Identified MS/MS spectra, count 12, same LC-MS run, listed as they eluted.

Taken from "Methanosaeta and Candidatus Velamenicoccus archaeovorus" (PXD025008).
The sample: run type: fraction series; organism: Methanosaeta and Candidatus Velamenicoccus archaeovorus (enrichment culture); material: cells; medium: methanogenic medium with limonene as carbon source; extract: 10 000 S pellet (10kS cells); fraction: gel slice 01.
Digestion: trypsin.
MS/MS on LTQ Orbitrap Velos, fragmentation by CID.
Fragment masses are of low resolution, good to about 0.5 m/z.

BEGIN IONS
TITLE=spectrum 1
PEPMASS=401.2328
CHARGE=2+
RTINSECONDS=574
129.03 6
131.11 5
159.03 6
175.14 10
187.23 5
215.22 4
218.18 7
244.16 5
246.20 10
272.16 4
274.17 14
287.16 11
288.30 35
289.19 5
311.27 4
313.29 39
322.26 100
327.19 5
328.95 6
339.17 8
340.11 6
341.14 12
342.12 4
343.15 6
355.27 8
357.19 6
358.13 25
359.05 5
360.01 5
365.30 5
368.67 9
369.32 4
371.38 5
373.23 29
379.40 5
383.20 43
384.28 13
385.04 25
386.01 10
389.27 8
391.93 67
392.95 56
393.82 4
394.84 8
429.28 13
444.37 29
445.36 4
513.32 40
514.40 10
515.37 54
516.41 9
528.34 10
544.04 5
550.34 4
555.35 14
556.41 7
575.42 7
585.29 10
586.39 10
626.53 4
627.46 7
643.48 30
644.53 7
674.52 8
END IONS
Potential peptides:
1) SAQAAVVR (99%)
PTMs: none | Intensity explained: 48% | Cleavages seen: 6 of 7
Matched peaks: [(175.14, "y1"), (274.17, "y2"), (373.23, "y3"), (444.37, "y4"), (515.37, "y5"), (643.48, "y6"), (322.26, "y6 2+"), (159.03, "b2"), (287.16, "b3"), (358.13, "b4"), (429.28, "b5"), (528.34, "b6"), (627.46, "b7"), (355.27, "y3-H2O"), (341.14, "b4-NH3"), (131.11, "a2"), (391.93, "precursor-H2O 2+"), (359.05, "b4 M+1"), (445.36, "y4 M+1"), (516.41, "y5 M+1"), (644.53, "y6 M+1")]

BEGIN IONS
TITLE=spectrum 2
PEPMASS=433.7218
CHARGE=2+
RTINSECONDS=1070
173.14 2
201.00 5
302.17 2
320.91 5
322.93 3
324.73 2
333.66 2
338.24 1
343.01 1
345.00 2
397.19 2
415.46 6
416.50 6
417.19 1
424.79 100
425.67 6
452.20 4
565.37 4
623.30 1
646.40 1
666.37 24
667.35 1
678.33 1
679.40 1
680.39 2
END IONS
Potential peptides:
1) AETINYR (98%)
PTMs: none | Intensity explained: 77% | Cleavages seen: 4 of 6
Matched peaks: [(338.24, "y2"), (452.20, "y3"), (565.37, "y4"), (666.37, "y5"), (333.66, "y5 2+"), (201.00, "b2"), (173.14, "a2"), (424.79, "precursor-H2O 2+"), (667.35, "y5 M+1")]

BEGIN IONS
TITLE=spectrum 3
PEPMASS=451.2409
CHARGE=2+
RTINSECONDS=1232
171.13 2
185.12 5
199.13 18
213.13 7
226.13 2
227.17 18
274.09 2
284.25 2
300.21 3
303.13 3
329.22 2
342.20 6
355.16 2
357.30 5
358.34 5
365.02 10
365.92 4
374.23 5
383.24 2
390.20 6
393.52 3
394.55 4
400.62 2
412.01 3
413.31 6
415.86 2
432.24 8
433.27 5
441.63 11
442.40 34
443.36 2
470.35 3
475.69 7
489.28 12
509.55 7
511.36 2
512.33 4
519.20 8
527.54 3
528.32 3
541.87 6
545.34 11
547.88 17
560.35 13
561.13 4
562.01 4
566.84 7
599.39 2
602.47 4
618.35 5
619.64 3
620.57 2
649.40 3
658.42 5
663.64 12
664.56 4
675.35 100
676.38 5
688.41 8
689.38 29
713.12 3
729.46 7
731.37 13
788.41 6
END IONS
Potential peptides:
1) ILDADAGAR (99%)
PTMs: none | Intensity explained: 45% | Cleavages seen: 6 of 8
Matched peaks: [(303.13, "y3"), (374.23, "y4"), (489.28, "y5"), (560.35, "y6"), (675.35, "y7"), (788.41, "y8"), (227.17, "b2"), (342.20, "b3"), (413.31, "b4"), (528.32, "b5"), (599.39, "b6"), (199.13, "a2"), (442.40, "precursor-H2O 2+"), (676.38, "y7 M+1")]

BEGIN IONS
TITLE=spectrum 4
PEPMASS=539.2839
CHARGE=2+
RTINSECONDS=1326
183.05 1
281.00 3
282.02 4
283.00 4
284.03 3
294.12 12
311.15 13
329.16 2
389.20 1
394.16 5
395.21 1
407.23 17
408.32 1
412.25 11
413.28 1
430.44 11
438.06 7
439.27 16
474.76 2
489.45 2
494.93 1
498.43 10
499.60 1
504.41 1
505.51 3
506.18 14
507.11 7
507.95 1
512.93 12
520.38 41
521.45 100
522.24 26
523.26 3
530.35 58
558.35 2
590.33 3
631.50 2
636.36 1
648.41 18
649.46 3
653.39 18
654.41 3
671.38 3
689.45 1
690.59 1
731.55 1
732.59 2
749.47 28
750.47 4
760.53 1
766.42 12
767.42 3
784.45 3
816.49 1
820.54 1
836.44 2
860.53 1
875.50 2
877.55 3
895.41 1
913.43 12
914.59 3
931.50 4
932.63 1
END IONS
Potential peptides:
1) EAQTQLLM[+15.9949]K (99%)
PTMs: oxidation on M8 | Intensity explained: 54% | Cleavages seen: 7 of 8
Matched peaks: [(294.12, "y2"), (407.23, "y3"), (520.38, "y4"), (648.41, "y5"), (749.47, "y6"), (877.55, "y7"), (439.27, "y7 2+"), (474.76, "y8 2+"), (329.16, "b3"), (558.35, "b5"), (671.38, "b6"), (784.45, "b7"), (430.44, "y7-H2O 2+"), (311.15, "b3-H2O"), (412.25, "b4-H2O"), (653.39, "b6-H2O"), (766.42, "b7-H2O"), (913.43, "b8-H2O"), (530.35, "precursor-H2O 2+"), (408.32, "y3 M+1"), (649.46, "y5 M+1"), (750.47, "y6 M+1")]

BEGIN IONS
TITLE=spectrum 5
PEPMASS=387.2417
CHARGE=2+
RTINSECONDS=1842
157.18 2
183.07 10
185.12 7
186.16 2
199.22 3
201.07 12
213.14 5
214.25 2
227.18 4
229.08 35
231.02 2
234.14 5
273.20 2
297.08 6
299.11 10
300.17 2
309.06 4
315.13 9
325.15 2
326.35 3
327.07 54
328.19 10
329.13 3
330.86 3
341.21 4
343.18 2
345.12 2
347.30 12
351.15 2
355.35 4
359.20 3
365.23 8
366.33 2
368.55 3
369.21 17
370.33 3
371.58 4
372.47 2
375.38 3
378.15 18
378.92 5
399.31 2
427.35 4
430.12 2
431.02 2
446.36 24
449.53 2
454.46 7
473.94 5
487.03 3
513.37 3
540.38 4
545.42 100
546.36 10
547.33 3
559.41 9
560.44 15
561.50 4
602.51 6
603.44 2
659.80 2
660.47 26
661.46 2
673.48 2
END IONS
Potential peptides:
1) LDVVLSK (99%)
PTMs: none | Intensity explained: 50% | Cleavages seen: 5 of 6
Matched peaks: [(234.14, "y2"), (347.30, "y3"), (446.36, "y4"), (545.42, "y5"), (660.47, "y6"), (229.08, "b2"), (328.19, "b3"), (427.35, "b4"), (540.38, "b5"), (201.07, "a2"), (399.31, "a4"), (378.15, "precursor-H2O 2+"), (546.36, "y5 M+1"), (661.46, "y6 M+1")]

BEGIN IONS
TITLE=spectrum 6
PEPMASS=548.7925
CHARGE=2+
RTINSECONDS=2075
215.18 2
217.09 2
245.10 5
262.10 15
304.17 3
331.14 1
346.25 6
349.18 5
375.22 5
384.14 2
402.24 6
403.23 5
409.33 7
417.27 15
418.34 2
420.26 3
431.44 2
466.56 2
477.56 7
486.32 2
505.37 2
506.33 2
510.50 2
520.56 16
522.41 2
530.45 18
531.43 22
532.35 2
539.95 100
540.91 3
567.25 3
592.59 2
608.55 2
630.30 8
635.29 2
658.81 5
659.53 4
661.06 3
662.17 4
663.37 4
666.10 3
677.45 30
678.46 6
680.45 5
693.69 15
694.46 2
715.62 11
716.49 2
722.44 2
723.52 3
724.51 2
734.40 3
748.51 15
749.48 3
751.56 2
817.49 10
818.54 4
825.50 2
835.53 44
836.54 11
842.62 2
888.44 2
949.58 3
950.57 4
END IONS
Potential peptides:
1) FNSAFIAAQK (99%)
PTMs: none | Intensity explained: 65% | Cleavages seen: 8 of 9
Matched peaks: [(346.25, "y3"), (417.27, "y4"), (530.45, "y5"), (677.45, "y6"), (748.51, "y7"), (835.53, "y8"), (949.58, "y9"), (262.10, "b2"), (349.18, "b3"), (420.26, "b4"), (567.25, "b5"), (680.45, "b6"), (751.56, "b7"), (950.57, "b9"), (817.49, "y8-H2O"), (245.10, "b2-NH3"), (331.14, "b3-H2O"), (402.24, "b4-H2O"), (663.37, "b6-NH3"), (734.40, "b7-NH3"), (539.95, "precursor-H2O 2+"), (678.46, "y6 M+1"), (749.48, "y7 M+1"), (836.54, "y8 M+1")]

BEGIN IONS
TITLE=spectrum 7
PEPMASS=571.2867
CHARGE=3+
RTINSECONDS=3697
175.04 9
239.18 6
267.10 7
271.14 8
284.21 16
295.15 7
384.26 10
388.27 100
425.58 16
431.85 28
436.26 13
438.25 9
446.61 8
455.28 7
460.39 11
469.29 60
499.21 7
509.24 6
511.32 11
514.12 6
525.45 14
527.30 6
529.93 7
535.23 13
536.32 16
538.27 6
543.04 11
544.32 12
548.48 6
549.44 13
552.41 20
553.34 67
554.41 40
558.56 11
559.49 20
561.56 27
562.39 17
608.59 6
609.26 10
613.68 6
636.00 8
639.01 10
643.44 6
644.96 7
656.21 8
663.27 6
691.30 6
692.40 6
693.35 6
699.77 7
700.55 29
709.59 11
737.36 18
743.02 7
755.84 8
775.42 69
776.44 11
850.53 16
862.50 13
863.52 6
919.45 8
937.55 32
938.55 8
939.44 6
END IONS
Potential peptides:
1) FFEGQQLSPEIFNR (99%)
PTMs: none | Intensity explained: 53% | Cleavages seen: 9 of 13
Matched peaks: [(175.04, "y1"), (436.26, "y3"), (549.44, "y4"), (775.42, "y6"), (388.27, "y6 2+"), (862.50, "y7"), (431.85, "y7 2+"), (552.41, "y9 2+"), (644.96, "y11 2+"), (709.59, "y12 2+"), (295.15, "b2"), (609.26, "b5"), (737.36, "b6"), (850.53, "b7"), (937.55, "b8"), (469.29, "b8 2+"), (639.01, "b11 2+"), (271.14, "y2-H2O"), (636.00, "y11-H2O 2+"), (700.55, "y12-H2O 2+"), (919.45, "b8-H2O"), (460.39, "b8-H2O 2+"), (776.44, "y6 M+1"), (863.52, "y7 M+1"), (938.55, "b8 M+1")]

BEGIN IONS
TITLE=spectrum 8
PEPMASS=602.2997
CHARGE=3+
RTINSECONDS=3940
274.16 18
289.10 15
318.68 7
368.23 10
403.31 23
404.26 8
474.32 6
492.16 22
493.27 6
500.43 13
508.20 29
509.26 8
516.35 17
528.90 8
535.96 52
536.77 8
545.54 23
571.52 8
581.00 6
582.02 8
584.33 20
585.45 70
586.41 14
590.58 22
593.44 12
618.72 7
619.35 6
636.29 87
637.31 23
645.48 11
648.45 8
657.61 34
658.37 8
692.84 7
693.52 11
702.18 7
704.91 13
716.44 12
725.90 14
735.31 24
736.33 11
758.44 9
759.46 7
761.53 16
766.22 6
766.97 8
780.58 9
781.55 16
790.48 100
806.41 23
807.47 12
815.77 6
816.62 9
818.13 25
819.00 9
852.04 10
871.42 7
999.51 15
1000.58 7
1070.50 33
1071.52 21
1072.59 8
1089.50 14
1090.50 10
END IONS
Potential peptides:
1) VALLDMDLQAVQDM[+15.9949]AR (99%)
PTMs: oxidation on M14 | Intensity explained: 48% | Cleavages seen: 11 of 15
Matched peaks: [(508.20, "y4"), (636.29, "y5"), (318.68, "y5 2+"), (735.31, "y6"), (368.23, "y6 2+"), (806.41, "y7"), (582.02, "y10 2+"), (704.91, "y12 2+"), (761.53, "y13 2+"), (818.13, "y14 2+"), (758.44, "b7"), (871.42, "b8"), (999.51, "b9"), (500.43, "b9 2+"), (1070.50, "b10"), (535.96, "b10 2+"), (585.45, "b11 2+"), (780.58, "b14 2+"), (509.26, "y4 M+1"), (637.31, "y5 M+1"), (736.33, "y6 M+1"), (807.47, "y7 M+1"), (1000.58, "b9 M+1"), (1071.52, "b10 M+1")]

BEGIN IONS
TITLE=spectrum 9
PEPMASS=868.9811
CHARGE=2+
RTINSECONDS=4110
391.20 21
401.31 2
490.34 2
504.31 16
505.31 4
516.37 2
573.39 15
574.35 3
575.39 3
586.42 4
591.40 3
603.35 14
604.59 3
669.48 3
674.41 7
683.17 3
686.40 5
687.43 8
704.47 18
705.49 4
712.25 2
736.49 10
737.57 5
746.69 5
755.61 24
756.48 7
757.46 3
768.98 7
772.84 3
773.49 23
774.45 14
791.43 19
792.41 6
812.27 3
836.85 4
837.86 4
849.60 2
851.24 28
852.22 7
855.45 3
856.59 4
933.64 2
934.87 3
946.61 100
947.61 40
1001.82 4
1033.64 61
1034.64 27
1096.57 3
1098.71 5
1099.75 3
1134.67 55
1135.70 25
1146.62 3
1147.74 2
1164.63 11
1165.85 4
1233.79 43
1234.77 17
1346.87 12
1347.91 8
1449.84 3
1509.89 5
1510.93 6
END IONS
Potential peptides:
1) NIYIVTSPLYGDIIR (99%)
PTMs: none | Intensity explained: 81% | Cleavages seen: 12 of 14
Matched peaks: [(401.31, "y3"), (516.37, "y4"), (573.39, "y5"), (736.49, "y6"), (849.60, "y7"), (946.61, "y8"), (1033.64, "y9"), (1134.67, "y10"), (1233.79, "y11"), (1346.87, "y12"), (1509.89, "y13"), (755.61, "y13 2+"), (391.20, "b3"), (504.31, "b4"), (603.35, "b5"), (704.47, "b6"), (791.43, "b7"), (1164.63, "b10"), (1449.84, "b13"), (586.42, "b5-NH3"), (686.40, "b6-H2O"), (687.43, "b6-NH3"), (773.49, "b7-H2O"), (1146.62, "b10-H2O"), (575.39, "a5"), (505.31, "b4 M+1"), (574.35, "y5 M+1"), (705.49, "b6 M+1"), (737.57, "y6 M+1"), (792.41, "b7 M+1"), (947.61, "y8 M+1"), (1034.64, "y9 M+1"), (1135.70, "y10 M+1"), (1234.77, "y11 M+1"), (1347.91, "y12 M+1")]

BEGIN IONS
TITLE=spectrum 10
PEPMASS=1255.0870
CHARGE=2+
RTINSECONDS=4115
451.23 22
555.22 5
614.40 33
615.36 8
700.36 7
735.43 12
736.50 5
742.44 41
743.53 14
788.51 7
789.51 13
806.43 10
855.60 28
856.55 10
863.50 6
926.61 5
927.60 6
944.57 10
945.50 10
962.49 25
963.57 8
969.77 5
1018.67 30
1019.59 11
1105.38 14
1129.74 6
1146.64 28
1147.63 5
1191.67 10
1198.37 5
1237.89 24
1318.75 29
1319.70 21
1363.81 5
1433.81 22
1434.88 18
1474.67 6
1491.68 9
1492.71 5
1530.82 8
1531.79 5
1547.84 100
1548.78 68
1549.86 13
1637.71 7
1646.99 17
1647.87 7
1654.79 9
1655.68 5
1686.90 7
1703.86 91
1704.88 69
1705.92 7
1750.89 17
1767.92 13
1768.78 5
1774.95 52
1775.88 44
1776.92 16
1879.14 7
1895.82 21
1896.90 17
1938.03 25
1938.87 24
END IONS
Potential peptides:
1) NADLSAYAGVNDGDQYLQYYIR (99%)
PTMs: none | Intensity explained: 93% | Cleavages seen: 15 of 21
Matched peaks: [(451.23, "y3"), (614.40, "y4"), (742.44, "y5"), (855.60, "y6"), (1018.67, "y7"), (1146.64, "y8"), (1318.75, "y10"), (1433.81, "y11"), (1547.84, "y12"), (1646.99, "y13"), (1703.86, "y14"), (1774.95, "y15"), (1938.03, "y16"), (969.77, "y16 2+"), (1105.38, "y19 2+"), (1198.37, "y21 2+"), (735.43, "b7"), (806.43, "b8"), (863.50, "b9"), (962.49, "b10"), (1191.67, "b12"), (1363.81, "b14"), (1491.68, "b15"), (1654.79, "b16"), (1767.92, "b17"), (1895.82, "b18"), (1129.74, "y8-NH3"), (1530.82, "y12-NH3"), (1686.90, "y14-NH3"), (555.22, "b6-NH3"), (788.51, "b8-H2O"), (789.51, "b8-NH3"), (944.57, "b10-H2O"), (945.50, "b10-NH3"), (1474.67, "b15-NH3"), (1637.71, "b16-NH3"), (1750.89, "b17-NH3"), (615.36, "y4 M+1"), (736.50, "b7 M+1"), (743.53, "y5 M+1"), (856.55, "y6 M+1"), (963.57, "b10 M+1"), (1019.59, "y7 M+1"), (1147.63, "y8 M+1"), (1319.70, "y10 M+1"), (1434.88, "y11 M+1"), (1492.71, "b15 M+1"), (1531.79, "y12-NH3 M+1"), (1548.78, "y12 M+1"), (1647.87, "y13 M+1"), (1655.68, "b16 M+1"), (1704.88, "y14 M+1"), (1768.78, "b17 M+1"), (1775.88, "y15 M+1"), (1896.90, "b18 M+1"), (1938.87, "y16 M+1")]

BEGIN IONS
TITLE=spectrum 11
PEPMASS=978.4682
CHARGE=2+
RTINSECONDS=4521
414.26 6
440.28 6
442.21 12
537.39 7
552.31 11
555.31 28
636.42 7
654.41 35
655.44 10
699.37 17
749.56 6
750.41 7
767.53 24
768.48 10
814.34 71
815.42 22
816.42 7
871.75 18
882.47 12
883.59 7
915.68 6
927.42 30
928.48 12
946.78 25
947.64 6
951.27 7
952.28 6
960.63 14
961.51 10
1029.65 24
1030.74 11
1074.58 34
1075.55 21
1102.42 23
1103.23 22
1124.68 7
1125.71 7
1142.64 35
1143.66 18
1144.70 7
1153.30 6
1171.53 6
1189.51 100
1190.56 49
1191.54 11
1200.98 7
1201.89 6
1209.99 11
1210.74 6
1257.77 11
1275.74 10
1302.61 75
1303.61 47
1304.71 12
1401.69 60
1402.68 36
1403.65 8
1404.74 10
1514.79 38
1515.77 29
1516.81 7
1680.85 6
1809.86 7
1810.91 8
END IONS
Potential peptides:
1) DVGGIIVIDFIDM[+15.9949]M[+15.9949]EEK (99%)
PTMs: oxidation on M13 and oxidation on M14 | Intensity explained: 81% | Cleavages seen: 12 of 16
Matched peaks: [(552.31, "y4"), (699.37, "y5"), (814.34, "y6"), (927.42, "y7"), (1074.58, "y8"), (1189.51, "y9"), (1302.61, "y10"), (1401.69, "y11"), (1514.79, "y12"), (871.75, "y15 2+"), (442.21, "b5"), (555.31, "b6"), (654.41, "b7"), (767.53, "b8"), (882.47, "b9"), (1029.65, "b10"), (1142.64, "b11"), (1257.77, "b12"), (1404.74, "b13"), (1680.85, "b15"), (1809.86, "b16"), (1171.53, "y9-H2O"), (537.39, "b6-H2O"), (636.42, "b7-H2O"), (749.56, "b8-H2O"), (1124.68, "b11-H2O"), (414.26, "a5"), (655.44, "b7 M+1"), (768.48, "b8 M+1"), (815.42, "y6 M+1"), (883.59, "b9 M+1"), (928.48, "y7 M+1"), (1030.74, "b10 M+1"), (1075.55, "y8 M+1"), (1143.66, "b11 M+1"), (1190.56, "y9 M+1"), (1303.61, "y10 M+1"), (1402.68, "y11 M+1"), (1515.77, "y12 M+1"), (1810.91, "b16 M+1")]

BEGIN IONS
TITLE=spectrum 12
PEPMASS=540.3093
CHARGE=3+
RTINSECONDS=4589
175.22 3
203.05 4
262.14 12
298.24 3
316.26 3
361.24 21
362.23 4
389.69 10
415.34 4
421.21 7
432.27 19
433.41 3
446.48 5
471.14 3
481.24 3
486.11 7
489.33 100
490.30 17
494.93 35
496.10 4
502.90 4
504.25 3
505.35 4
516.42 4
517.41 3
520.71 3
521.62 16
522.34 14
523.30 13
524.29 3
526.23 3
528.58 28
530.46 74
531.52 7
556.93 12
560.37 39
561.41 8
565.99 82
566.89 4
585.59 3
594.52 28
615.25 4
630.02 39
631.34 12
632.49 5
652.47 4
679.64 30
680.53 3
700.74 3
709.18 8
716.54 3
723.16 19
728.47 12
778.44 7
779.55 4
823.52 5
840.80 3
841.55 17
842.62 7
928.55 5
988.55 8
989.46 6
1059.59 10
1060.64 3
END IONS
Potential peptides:
1) TTLVEALLFAAGAVSR (99%)
PTMs: none | Intensity explained: 81% | Cleavages seen: 12 of 15
Matched peaks: [(262.14, "y2"), (361.24, "y3"), (432.27, "y4"), (489.33, "y5"), (560.37, "y6"), (631.34, "y7"), (778.44, "y8"), (389.69, "y8 2+"), (446.48, "y9 2+"), (502.90, "y10 2+"), (652.47, "y13 2+"), (709.18, "y14 2+"), (203.05, "b2"), (728.47, "b7"), (841.55, "b8"), (988.55, "b9"), (494.93, "b9 2+"), (1059.59, "b10"), (530.46, "b10 2+"), (565.99, "b11 2+"), (594.52, "b12 2+"), (630.02, "b13 2+"), (679.64, "b14 2+"), (723.16, "b15 2+"), (298.24, "b3-H2O"), (526.23, "b5-H2O"), (823.52, "b8-H2O"), (556.93, "b11-H2O 2+"), (362.23, "y3 M+1"), (433.41, "y4 M+1"), (490.30, "y5 M+1"), (561.41, "y6 M+1"), (632.49, "y7 M+1"), (779.55, "y8 M+1"), (842.62, "b8 M+1"), (989.46, "b9 M+1"), (1060.64, "b10 M+1")]